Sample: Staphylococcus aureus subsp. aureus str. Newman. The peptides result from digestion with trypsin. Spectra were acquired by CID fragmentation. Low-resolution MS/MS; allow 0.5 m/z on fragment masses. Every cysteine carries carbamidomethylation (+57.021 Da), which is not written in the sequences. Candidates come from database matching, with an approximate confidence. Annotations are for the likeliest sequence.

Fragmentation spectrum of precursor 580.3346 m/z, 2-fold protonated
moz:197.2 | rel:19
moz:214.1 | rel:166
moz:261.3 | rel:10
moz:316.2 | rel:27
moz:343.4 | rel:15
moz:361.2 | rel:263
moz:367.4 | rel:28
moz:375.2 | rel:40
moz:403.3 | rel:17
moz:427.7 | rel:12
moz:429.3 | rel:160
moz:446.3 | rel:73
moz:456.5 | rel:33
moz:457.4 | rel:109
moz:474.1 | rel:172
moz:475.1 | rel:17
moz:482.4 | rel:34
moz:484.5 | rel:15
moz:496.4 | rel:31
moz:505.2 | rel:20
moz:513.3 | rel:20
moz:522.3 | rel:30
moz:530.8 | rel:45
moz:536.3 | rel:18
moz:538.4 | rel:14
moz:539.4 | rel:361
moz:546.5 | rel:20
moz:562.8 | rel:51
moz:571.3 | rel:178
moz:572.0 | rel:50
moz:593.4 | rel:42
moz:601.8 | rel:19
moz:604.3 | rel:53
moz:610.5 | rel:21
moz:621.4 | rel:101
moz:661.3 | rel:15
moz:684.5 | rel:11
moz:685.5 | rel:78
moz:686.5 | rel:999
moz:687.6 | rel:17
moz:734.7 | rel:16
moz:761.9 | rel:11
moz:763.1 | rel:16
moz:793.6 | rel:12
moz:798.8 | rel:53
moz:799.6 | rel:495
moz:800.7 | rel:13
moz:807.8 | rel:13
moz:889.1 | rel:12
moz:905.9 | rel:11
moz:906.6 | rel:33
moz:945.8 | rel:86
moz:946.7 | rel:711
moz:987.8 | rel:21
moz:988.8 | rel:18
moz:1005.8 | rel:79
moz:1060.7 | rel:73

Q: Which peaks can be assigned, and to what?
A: 367.4 = y3, 482.4 = y4, 539.4 = y5, 686.5 = y6, 799.6 = y7, 946.7 = y8, 1060.7 = y9, 530.8 = y9^2+, 214.1 = b2, 361.2 = b3, 621.4 = b5, 906.6 = b8, 1005.8 = b9, 456.5 = b4-18, 457.4 = b4-17, 604.3 = b5-17, 446.3 = a4, 593.4 = a5, 474.1 = y8^2+ or b4, 571.3 = prec-18^2+, 687.6 = y6 isotope, 800.7 = y7 isotope

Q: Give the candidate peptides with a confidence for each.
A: VNFLFGDIVK(+8) - fairly high; VNFLFGDLVK(+8) - very low
The sequence fits with Ile and with Leu.

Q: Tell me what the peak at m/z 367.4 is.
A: The annotation at m/z 367.4 is y3, which stands for the last 3 residues (IVK), charge 1+.

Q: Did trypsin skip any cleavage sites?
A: No missed cleavages.

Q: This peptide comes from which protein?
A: Pyruvate carboxylase (pycA, A0A0H3JRU9), residues 865 to 874.

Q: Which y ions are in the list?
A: y3, y4, y5, y6, y7, y8 and y9.